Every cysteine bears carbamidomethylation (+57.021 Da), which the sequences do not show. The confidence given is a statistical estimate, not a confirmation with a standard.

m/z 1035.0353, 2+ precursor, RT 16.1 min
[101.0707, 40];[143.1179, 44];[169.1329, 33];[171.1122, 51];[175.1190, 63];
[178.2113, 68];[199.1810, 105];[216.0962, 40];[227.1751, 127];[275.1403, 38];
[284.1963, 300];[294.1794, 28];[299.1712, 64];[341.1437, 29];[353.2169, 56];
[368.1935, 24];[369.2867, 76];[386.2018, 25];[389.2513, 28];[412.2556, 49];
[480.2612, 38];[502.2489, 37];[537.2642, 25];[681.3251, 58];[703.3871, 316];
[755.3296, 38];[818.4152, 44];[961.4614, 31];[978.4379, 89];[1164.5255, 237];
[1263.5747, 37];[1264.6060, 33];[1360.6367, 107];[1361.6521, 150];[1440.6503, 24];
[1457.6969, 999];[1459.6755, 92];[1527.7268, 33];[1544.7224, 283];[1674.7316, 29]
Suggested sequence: ILGLQSPPVWCDWQTLR - near certain
PTMs: only the fixed ones
Molecular formula: C95H145N25O25S
Intensity explained: 77%
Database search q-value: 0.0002
Measured neutral mass: 2068.056 Da
Stretches of unproven order: L4-Q5, P8-V9, W13-Q14, T15-L16
Peak assignments:
- 175.1190: y1
- 389.2513: y3
- 703.3871: y5
- 818.4152: y6
- 978.4379: y7
- 1164.5255: y8
- 1360.6367: y10
- 1457.6969: y11
- 1544.7224: y12
- 227.1751: b2
- 284.1963: b3
- 199.1810: a2
- 143.1179: int(LG-CO)
- 171.1122: int(LG)
- 216.0962: int(QS)
- 294.1794: int(PPV)
- 299.1712: int(GLQ)
- 386.2018: int(GLQS)
- 412.2556: int(LGLQ)
- 480.2612: int(PPVW)
- 101.0707: imm Q

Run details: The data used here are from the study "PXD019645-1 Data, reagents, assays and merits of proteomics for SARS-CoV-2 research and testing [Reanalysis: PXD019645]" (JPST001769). For digestion, trypsin was used. Which instrument? Orbitrap Fusion Lumos.